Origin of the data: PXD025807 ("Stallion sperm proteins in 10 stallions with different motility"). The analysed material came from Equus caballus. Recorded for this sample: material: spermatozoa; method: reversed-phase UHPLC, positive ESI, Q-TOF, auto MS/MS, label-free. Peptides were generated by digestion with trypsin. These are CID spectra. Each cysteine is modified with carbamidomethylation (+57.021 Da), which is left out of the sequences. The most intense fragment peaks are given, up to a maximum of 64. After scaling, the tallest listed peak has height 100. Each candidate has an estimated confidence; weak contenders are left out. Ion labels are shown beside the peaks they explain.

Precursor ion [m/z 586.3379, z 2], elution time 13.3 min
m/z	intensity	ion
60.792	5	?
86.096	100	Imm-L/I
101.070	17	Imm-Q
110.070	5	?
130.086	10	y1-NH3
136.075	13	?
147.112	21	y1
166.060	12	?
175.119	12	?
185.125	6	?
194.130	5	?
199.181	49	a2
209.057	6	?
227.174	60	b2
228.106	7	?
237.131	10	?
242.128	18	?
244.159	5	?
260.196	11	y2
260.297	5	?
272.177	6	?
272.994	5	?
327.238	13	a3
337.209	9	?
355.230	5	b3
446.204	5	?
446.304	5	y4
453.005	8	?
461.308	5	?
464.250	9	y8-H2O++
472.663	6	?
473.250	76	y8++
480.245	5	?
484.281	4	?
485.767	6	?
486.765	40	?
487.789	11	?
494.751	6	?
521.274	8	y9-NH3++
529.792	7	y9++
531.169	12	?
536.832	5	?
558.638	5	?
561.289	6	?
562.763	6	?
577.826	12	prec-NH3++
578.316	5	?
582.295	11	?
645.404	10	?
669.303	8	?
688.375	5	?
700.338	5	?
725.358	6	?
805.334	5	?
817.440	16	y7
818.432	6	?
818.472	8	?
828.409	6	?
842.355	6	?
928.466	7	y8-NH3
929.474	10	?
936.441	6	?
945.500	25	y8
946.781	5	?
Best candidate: LIQNQESVLK [0.99]
Chemical formula: C51H90N14O17 | Matched intensity: 56% | Bonds covered: 6 of 9 | Source protein: Coiled-coil domain containing 136 (CCDC136, F6QKD5) | Protein's organism: Equus caballus